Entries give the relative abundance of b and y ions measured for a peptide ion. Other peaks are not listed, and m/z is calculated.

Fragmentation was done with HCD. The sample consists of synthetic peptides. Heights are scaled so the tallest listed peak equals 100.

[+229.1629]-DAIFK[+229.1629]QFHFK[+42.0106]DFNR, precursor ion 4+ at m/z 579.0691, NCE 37
175.119[14] <y1>
289.162[2] <y2>
345.197[8] <b1>
361.185[2] <y5^2+>
416.234[14] <b2>
434.719[9] <y6^2+>
436.230[29] <y3>
482.615[14] <b8^3+>
503.249[12] <y7^2+>
517.326[45] <b5^2+>
529.318[25] <b3>
531.638[4] <b9^3+>
551.257[26] <y4>
576.783[2] <y8^2+>
581.355[100] <b6^2+>
588.340[11] <b10^3+>
626.682[21] <b11^3+>
654.889[80] <b7^2+>
657.026[3] <y13^3+>
676.387[6] <b4>
713.719[6] <b13^3+>
721.363[45] <y5>
723.419[19] <b8^2+>
796.953[2] <b9^2+>
868.431[54] <y6>
892.975[3] <y11^2+>
1005.490[13] <y7>
1152.558[5] <y8>
1161.703[2] <b6>

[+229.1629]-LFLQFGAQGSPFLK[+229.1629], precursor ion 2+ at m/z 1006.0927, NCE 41
343.254[100] <b1>
376.276[63] <y1>
489.360[28] <y2>
490.323[81] <b2>
603.407[39] <b3>
636.428[3] <y3>
731.465[36] <b4>
733.481[41] <y4>
820.513[6] <y5>
877.534[10] <y6>
878.534[11] <b5>
935.555[10] <b6>
1005.593[3] <y7>
1006.592[8] <b7>
1076.630[2] <y8>
1133.652[4] <y9>
1134.651[4] <b8>
1191.672[2] <b9>
1278.704[2] <b10>
1280.720[2] <y10>

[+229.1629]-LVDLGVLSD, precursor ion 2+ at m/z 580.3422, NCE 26
134.045[3] <y1>
221.077[27] <y2>
334.161[9] <y3>
442.323[2] <b2>
557.350[4] <b3>
670.434[4] <b4>
727.455[41] <b5>
826.524[100] <b6>
939.608[34] <b7>

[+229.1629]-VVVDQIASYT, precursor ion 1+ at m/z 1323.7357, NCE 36
329.239[84] <b1>
428.307[76] <b2>
527.375[27] <b3>
642.402[100] <b4>
770.461[58] <b5>
883.545[16] <b6>
954.582[9] <b7>
1041.614[3] <b8>

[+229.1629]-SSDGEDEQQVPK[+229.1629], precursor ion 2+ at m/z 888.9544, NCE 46
317.202[30] <b1>
376.276[31] <y1>
404.234[13] <b2>
473.328[100] <y2>
519.261[72] <b3>
572.397[5] <y3>
576.283[15] <b4>
705.325[23] <b5>
820.352[68] <b6>
949.395[24] <b7>
1077.453[15] <b8>
1205.512[6] <b9>

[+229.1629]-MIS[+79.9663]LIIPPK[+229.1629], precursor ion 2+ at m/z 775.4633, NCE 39
361.211[29] <b1>
376.276[54] <y1>
473.328[23] <y2>
474.295[13] <b2>
570.381[100] <y3>
683.465[13] <y4>
796.549[1] <y5>
867.461[4] <b5>
980.545[2] <b6>

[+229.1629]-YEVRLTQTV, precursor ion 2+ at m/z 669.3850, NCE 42
118.086[15] <y1>
219.134[23] <y2>
347.193[4] <y3>
389.226[35] <b4^2+>
393.234[38] <b1>
496.292[4] <b6^2+>
522.276[100] <b2>
560.322[11] <b7^2+>
610.845[6] <b8^2+>
621.345[41] <b3>
717.425[26] <y6>
777.446[6] <b4>
816.494[44] <y7>
945.536[15] <y8>
991.577[6] <b6>
1119.636[4] <b7>

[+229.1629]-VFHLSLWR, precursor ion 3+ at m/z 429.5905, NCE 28
175.119[8] <y1>
307.187[82] <b3^2+>
329.239[10] <b1>
337.703[3] <y5^2+>
361.198[6] <y2>
363.729[14] <b4^2+>
407.245[13] <b5^2+>
463.787[2] <b6^2+>
474.282[18] <y3>
476.307[67] <b2>
561.314[100] <y4>
613.366[47] <b3>
674.398[49] <y5>

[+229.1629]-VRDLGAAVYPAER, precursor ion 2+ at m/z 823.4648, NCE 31
175.119[100] <y1>
329.239[10] <b1>
456.777[8] <b7^2+>
472.251[22] <y4>
485.340[23] <b2>
506.311[14] <b8^2+>
587.843[31] <b9^2+>
600.367[39] <b3>
635.315[8] <y5>
636.369[5] <b10^2+>
659.349[8] <y12^2+>
671.888[15] <b11^2+>
736.409[26] <b12^2+>
805.420[12] <y7>
912.546[8] <b7>
933.479[12] <y9>
1011.615[17] <b8>
1046.563[44] <y10>
1161.590[24] <y11>
1174.678[34] <b9>
1471.811[23] <b12>

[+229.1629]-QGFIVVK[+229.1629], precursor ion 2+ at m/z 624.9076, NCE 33
358.229[100] <b1>
376.276[94] <y1>
415.250[41] <b2>
475.344[64] <y2>
562.319[63] <b3>
574.413[57] <y3>
675.403[46] <b4>
687.497[32] <y4>
774.471[29] <b5>
834.565[7] <y5>
873.540[16] <b6>
891.586[31] <y6>

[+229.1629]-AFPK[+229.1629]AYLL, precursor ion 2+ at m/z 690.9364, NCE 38
245.186[3] <y2>
301.207[64] <b1>
448.276[62] <b2>
451.797[24] <b4^2+>
487.315[46] <b5^2+>
540.836[2] <y7^2+>
545.328[3] <b3>
568.847[100] <b6^2+>
625.389[50] <b7^2+>
902.586[1] <b4>
933.597[50] <y6>
973.624[2] <b5>
1080.666[19] <y7>
1136.687[1] <b6>